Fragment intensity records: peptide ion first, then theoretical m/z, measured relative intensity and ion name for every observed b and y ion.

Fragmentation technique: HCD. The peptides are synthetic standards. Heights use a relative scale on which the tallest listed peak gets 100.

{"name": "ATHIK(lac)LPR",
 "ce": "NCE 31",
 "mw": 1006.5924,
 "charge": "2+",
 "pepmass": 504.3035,
 "mz": [173.092,175.119,272.172,310.151,312.179,349.732,385.256,418.261,423.235,468.785,585.372,623.351,698.456,736.435,835.515,936.562],
 "y": [98,31,100,27,1,2,11,56,5,10,36,6,31,3,10,1],
 "ion": ["b2","y1","y2","b3","b5^2+","y5^2+","y3","y6^2+","b4","y7^2+","y4","b5","y5","b6","y6","y7"]}

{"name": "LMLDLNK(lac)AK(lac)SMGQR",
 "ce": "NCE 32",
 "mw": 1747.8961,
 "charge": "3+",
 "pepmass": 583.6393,
 "mz": [175.119,245.132,289.639,303.178,358.216,360.199,389.697,450.747,473.243,491.239,525.274,578.271,586.323,586.327,629.839,695.359,700.370,752.893,778.388,849.425,971.523,1049.541,1163.584],
 "y": [26,15,1,3,5,20,1,4,4,11,100,32,7,7,1,2,3,2,27,16,3,2,1],
 "ion": ["y1","b2","y5^2+","y2","b3","y3","y6^2+","b7^2+","b4","y4","y8^2+","y5","b9^2+","b5","b10^2+","b11^2+","b6","y12^2+","y6","y7","b8","y8","y9"]}

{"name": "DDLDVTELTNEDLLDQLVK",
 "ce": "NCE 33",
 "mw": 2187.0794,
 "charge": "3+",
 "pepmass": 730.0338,
 "mz": [147.113,231.061,246.181,344.145,358.221,359.265,459.172,487.324,558.241,602.351,659.288,715.435,788.331,828.519,901.415,943.546,1002.463,1072.589,1186.631,1245.548,1287.679,1400.763],
 "y": [46,62,30,32,4,21,83,37,23,87,9,100,13,48,9,67,5,27,31,4,31,11],
 "ion": ["y1","b2","y2","b3","y6^2+","y3","b4","y4","b5","y5","b6","y6","b7","y7","b8","y8","b9","y9","y10","b11","y11","y12"]}

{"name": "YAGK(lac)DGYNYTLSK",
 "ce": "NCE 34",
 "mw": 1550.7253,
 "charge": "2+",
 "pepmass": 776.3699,
 "mz": [147.113,234.145,235.108,292.129,347.229,448.277,492.245,607.272,611.340,725.383,827.357,888.446,945.468,1060.495,1260.611,1317.632,1388.669],
 "y": [21,46,58,10,51,37,6,7,24,28,5,13,57,100,9,43,14],
 "ion": ["y1","y2","b2","b3","y3","y4","b4","b5","y5","y6","b7","y7","y8","y9","y10","y11","y12"]}

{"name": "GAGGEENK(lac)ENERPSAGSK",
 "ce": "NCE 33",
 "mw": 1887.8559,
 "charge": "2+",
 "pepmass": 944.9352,
 "mz": [129.066,147.113,234.145,243.109,291.166,362.203,449.235,501.194,546.288,694.842,702.389,759.363,831.432,852.395,880.906,916.424,1074.517,1274.634,1343.582,1388.676,1517.719],
 "y": [9,13,19,20,41,18,15,21,73,15,31,20,40,17,81,19,100,58,33,55,38],
 "ion": ["b2","y1","y2","b4","y3","y4","y5","b6","y6","y12^2+","y7","y13^2+","y8","y15^2+","y16^2+","y17^2+","y10","y11","b12","y12","y13"]}

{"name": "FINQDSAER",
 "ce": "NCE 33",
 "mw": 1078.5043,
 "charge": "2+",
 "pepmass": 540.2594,
 "mz": [175.119,261.160,304.162,375.199,375.203,410.183,462.231,577.258,705.316,705.320,819.359,905.400,932.443],
 "y": [18,10,3,6,6,1,22,21,17,17,100,2,7],
 "ion": ["y1","b2","y2","y3","b3","y7^2+","y4","y5","y6","b6","y7","b8","y8"]}

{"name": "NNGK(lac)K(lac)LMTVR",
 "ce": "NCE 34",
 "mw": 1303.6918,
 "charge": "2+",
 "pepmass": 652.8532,
 "mz": [175.119,229.093,274.187,286.115,375.235,486.231,506.276,510.300,619.360,819.476,930.471,1019.592,1076.613],
 "y": [39,22,14,15,42,6,59,7,90,100,8,22,70],
 "ion": ["y1","b2","y2","b3","y3","b4","y4","y7^2+","y5","y6","b7","y7","y8"]}

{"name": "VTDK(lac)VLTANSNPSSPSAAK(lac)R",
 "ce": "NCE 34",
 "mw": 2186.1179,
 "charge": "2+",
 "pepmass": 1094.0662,
 "mz": [175.119,201.123,316.150,516.266,615.335,701.394,972.511,1086.554,1173.586,1287.629,1358.666,1459.714,1572.798],
 "y": [27,10,36,59,17,51,100,20,32,77,42,60,58],
 "ion": ["y1","b2","b3","b4","b5","y6","y9","y10","y11","y12","y13","y14","y15"]}

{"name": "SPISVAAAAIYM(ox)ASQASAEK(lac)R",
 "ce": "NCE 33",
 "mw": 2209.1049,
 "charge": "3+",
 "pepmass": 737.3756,
 "mz": [175.119,185.092,288.161,298.176,367.196,375.235,385.208,484.277,504.278,555.314,575.315,626.351,662.347,697.388,733.384,768.425,861.442,881.509,948.474,1019.512,1044.572,1166.547,1191.608,1329.610],
 "y": [30,18,3,17,24,39,8,8,17,12,25,13,89,19,100,53,46,45,77,65,11,19,4,14],
 "ion": ["y1","b2","y4^2+","b3","y6^2+","y2","b4","b5","y3","b6","y4","b7","y5","b8","y6","b9","y7","b10","y8","y9","b11","y10","b12","y11"]}

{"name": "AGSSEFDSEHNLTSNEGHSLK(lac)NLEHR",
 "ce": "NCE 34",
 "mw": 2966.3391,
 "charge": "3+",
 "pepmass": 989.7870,
 "mz": [129.066,175.119,216.098,303.130,312.178,432.173,441.220,534.793,554.305,579.241,603.323,631.834,668.347,694.268,696.355,781.300,796.892,847.416,868.464,903.958,950.391,960.980,981.548,993.907,1029.509,1047.401,1068.580,1094.031,1137.547,1161.444,1195.060,1205.639,1207.528,1262.660,1268.594,1274.528,1333.115,1391.703,1505.745,1592.778,1693.825,1762.715,1806.909,1920.952],
 "y": [11,87,9,3,73,8,21,4,16,5,15,12,40,4,6,4,12,14,49,12,7,29,45,7,31,11,100,5,21,12,16,16,5,30,18,13,5,10,7,13,13,6,6,3],
 "ion": ["b2","y1","b3","b4","y2","b5","y3","y8^2+","y4","b6","y9^2+","y10^2+","y5","b7","y11^2+","b8","y13^2+","y14^2+","y6","y15^2+","b18^2+","y16^2+","y7","b19^2+","y17^2+","b10","y8","y18^2+","y19^2+","b11","y20^2+","y9","b22^2+","y10","y21^2+","b12","y22^2+","y11","y12","y13","y14","b17","y15","y16"]}

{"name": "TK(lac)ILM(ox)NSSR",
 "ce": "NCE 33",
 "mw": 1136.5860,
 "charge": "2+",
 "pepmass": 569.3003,
 "mz": [175.119,262.151,302.171,349.183,415.255,463.226,610.261,675.375,723.345,836.429,1036.546],
 "y": [52,3,100,4,21,16,22,6,63,81,5],
 "ion": ["y1","y2","b2","y3","b3","y4","y5","b5","y6","y7","y8"]}

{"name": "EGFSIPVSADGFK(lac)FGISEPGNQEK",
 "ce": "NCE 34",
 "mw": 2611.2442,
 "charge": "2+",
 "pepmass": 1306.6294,
 "mz": [187.071,334.140,421.172,534.256,575.278,672.331,801.374,888.406,1058.511,1205.580,1405.696,1609.786],
 "y": [11,9,8,5,6,100,7,21,27,17,8,5],
 "ion": ["b2","b3","b4","b5","y5","y6","y7","y8","y10","y11","y12","y14"]}